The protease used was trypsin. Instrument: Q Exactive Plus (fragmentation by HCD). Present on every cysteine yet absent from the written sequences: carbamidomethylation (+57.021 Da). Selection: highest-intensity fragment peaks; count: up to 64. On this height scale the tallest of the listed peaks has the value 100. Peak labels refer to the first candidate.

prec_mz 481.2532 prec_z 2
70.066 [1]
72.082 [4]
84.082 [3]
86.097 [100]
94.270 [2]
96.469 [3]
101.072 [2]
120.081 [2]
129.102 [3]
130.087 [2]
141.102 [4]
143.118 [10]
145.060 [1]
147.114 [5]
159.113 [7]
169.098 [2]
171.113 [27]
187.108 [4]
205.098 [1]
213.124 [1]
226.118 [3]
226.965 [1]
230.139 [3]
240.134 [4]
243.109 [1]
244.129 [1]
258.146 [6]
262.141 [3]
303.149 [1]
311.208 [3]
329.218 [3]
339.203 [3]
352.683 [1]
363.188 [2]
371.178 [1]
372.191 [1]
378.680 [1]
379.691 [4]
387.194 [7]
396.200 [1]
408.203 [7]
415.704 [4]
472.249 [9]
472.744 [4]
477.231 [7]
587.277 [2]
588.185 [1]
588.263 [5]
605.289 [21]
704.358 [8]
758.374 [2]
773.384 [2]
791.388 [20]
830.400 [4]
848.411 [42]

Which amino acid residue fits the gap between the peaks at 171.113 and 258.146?
Gap 87.033: serine (S), residue mass 87.032.

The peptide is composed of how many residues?
The peptide is 9 residues long.

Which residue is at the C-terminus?
K (lysine).

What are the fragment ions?
72.082 (imm(V)), 84.082 (imm(K-17)), 86.097 (imm(L/I)), 101.072 (imm(Q)), 129.102 (y1-18), 130.087 (y1-17), 143.118 (a2), 145.060 (internal GS), 147.114 (y1), 159.113 (internal SV-28), 169.098 (internal SV-18), 171.113 (b2), 187.108 (internal SV), 240.134 (b3-18), 243.109 (internal QN), 244.129 (y2-18), 258.146 (b3), 262.141 (y2), 303.149 (y5^2), 339.203 (b4-18), 352.683 (y6^2), 363.188 (y3), 372.191 (internal GSVQ), 387.194 (y7-18^2), 396.200 (y7^2), 415.704 (y8-18^2), 472.249 (prec-18^2), 477.231 (y4), 587.277 (y5-18), 588.263 (y5-17), 605.289 (y5), 704.358 (y6), 773.384 (y7-18), 791.388 (y7), 830.400 (y8-18), 848.411 (y8)

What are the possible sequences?
  LGSVQNTDK 99%

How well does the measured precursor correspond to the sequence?
Calc. m/z 481.2511, error +4.4 ppm.